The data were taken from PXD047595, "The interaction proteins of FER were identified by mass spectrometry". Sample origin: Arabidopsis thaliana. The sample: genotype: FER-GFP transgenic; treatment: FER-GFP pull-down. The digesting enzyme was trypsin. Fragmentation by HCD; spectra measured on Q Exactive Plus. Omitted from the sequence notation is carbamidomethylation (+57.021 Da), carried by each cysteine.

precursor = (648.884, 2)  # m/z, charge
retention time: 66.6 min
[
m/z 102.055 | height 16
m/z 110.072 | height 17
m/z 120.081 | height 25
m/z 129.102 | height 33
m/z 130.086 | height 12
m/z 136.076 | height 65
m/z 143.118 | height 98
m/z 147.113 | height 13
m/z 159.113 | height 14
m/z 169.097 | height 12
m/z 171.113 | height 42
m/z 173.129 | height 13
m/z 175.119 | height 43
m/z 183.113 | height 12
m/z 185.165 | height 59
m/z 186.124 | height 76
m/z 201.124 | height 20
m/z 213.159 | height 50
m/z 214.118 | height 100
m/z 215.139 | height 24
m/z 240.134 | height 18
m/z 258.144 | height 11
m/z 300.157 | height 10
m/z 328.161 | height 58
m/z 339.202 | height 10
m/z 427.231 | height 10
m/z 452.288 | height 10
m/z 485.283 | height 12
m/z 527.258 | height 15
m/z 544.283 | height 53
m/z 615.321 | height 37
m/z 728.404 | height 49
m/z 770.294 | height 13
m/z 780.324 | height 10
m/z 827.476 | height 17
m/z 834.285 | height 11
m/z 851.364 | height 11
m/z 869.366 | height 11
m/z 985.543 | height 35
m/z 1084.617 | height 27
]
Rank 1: IVVGTVLAPGSQR
ID confidence: 0.70
Also possible: IVVGTVIAPGSQR, 0.25
Leucine and isoleucine cannot be told apart here.
Measured neutral mass: 1295.753 Da
Marked peaks, assuming the first:
175.119 → y1
544.283 → y5
615.321 → y6
728.404 → y7
827.476 → y8
985.543 → y10
1084.617 → y11
213.159 → b2
527.258 → y5-NH3
452.288 → b5-H2O
185.165 → a2
240.134 → int. VGT-H2O
258.144 → int. VGT
339.202 → int. LAPG